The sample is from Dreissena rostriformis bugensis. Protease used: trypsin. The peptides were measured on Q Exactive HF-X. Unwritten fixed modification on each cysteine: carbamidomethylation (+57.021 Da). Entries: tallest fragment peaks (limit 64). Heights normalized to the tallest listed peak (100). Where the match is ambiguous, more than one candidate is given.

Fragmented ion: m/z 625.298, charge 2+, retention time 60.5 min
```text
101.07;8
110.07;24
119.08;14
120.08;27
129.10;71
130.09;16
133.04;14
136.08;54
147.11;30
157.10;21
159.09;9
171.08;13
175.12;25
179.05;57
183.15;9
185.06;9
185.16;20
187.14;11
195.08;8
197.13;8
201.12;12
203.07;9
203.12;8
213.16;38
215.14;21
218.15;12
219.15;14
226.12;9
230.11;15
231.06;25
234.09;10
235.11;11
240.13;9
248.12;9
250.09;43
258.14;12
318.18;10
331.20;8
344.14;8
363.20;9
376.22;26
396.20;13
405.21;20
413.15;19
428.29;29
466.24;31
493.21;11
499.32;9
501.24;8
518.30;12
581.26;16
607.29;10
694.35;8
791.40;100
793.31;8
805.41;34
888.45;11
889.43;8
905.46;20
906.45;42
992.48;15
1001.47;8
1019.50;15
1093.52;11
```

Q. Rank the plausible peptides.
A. DDLTGTELSGNK
Probability: 0.99
Lower-ranked matches: n/a

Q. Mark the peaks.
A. 129.10 = y1-18 | 130.09 = y1-17 | 147.11 = y1 | 203.07 = a2 | 231.06 = b2 | 318.18 = y3 | 344.14 = b3 | 405.21 = y4 | 518.30 = y5 | 805.41 = y8 | 888.45 = y9-18 | 889.43 = y9-17 | 906.45 = y9
Probable co-eluting peptide: GVTSNPIDYQR/2 at m/z 625.31, with 157.10 = b2 | 175.12 = y1 | 258.14 = b3 | 466.24 = y3 | 791.40 = y6 | 905.46 = y7 | 992.48 = y8 | 1093.52 = y9